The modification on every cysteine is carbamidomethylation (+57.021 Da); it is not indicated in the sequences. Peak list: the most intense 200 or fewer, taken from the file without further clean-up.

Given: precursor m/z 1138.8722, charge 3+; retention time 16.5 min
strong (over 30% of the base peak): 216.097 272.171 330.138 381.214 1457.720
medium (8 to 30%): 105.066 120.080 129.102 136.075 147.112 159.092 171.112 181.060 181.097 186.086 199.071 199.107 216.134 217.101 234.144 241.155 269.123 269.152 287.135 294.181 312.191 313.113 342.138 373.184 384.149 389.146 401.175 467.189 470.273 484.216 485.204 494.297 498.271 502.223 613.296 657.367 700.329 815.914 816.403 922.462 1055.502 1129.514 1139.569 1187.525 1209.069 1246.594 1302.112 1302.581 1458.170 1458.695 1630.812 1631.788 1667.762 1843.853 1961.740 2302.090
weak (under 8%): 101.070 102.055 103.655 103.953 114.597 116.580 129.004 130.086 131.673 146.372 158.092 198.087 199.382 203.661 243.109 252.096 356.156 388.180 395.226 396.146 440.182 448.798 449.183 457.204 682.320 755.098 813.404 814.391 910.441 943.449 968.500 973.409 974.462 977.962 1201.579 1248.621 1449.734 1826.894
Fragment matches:
y(1)	147.112
y(2)	234.144
y(3)	381.214
y(4)	494.297
y(5)	657.367
y(10)	1246.594
y(13)	1630.812
y(13)^2	815.914
b(2)	216.097
b(3)	330.138
b(4)	401.175
b(5)	502.223
b(7)	700.329
b(8)	813.404
y(1)-18	129.102
y(1)-17	130.086
y(2)-18	216.134
y(16)-17^2	977.962
b(2)-18	198.087
b(2)-17	199.071
b(3)-17	313.113
b(4)-17	384.149
b(5)-18	484.216
b(5)-17	485.204
b(7)-18	682.320
a(4)	373.184
internal NA-28	158.092
internal TP-28	171.112
internal TP-18	181.097
internal NA	186.086
internal TP	199.107
internal QN	243.109
internal NAT-18	269.123
internal NAT	287.135
internal PTL-18	294.181
internal PTL	312.191
internal WDS	389.146
internal FEY	440.182
internal PTLW	498.271
internal PTLWD	613.296
imm Q	101.070
imm E	102.055
imm F	120.080
imm Y	136.075
imm W	159.092
b(2) isotope	217.101
Rank 1: SQNATPTLWDSLEEPDIRDPSEFEYLFSK (prob. 90%)
Formula: C153H224N36O53
Monoisotopic mass: 3413.5939 Da
Error: +0.2 ppm
Matched intensity: 58%

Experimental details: Peptides were produced with trypsin as the protease. Tandem mass spectra were obtained on Orbitrap Fusion Lumos.